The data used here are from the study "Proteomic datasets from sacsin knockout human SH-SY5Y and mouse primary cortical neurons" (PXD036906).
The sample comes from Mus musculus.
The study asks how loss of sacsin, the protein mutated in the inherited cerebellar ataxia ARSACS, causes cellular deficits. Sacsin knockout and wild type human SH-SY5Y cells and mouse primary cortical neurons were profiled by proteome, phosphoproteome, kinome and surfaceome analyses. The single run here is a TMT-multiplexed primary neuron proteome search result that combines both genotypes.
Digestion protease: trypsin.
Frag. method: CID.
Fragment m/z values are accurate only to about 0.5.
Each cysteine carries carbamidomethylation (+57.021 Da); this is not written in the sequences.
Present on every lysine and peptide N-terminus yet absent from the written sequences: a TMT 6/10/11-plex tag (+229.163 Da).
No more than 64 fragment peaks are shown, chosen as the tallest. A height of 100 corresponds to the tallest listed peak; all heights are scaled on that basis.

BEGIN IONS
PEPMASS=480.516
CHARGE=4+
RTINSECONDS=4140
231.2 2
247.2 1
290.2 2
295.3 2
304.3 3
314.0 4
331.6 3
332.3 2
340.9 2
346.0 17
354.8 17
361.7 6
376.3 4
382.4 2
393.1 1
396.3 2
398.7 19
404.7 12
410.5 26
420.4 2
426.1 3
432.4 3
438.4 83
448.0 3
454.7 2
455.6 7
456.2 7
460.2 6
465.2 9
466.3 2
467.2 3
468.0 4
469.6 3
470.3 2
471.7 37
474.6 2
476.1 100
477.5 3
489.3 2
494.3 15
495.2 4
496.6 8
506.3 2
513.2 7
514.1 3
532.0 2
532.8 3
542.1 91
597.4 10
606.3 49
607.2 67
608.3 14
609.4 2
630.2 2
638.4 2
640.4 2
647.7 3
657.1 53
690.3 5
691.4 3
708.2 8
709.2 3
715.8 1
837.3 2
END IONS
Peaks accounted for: 376.3 y1; 489.3 y2; 513.2 y6²⁺; 542.1 y7²⁺; 606.3 y8²⁺; 404.7 y8³⁺; 657.1 y9²⁺; 438.4 y9³⁺; 494.3 b2; 607.2 b3; 708.2 b4; 354.8 b4²⁺; 597.4 y8-H2O²⁺; 690.3 b4-H2O; 495.2 b2 isotope; 608.3 b3 isotope; 691.4 b4-H2O isotope; 709.2 b4 isotope
What it could be:
* YTLTEGDFHHLK (prob. 99%)
Mods: only the fixed ones; Calculated mass: 1918.0354 Da; Explained intensity: 58%; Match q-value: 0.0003; Taxon: Mus musculus; Residues whose order the peaks leave open: Y1-T2, D7-H10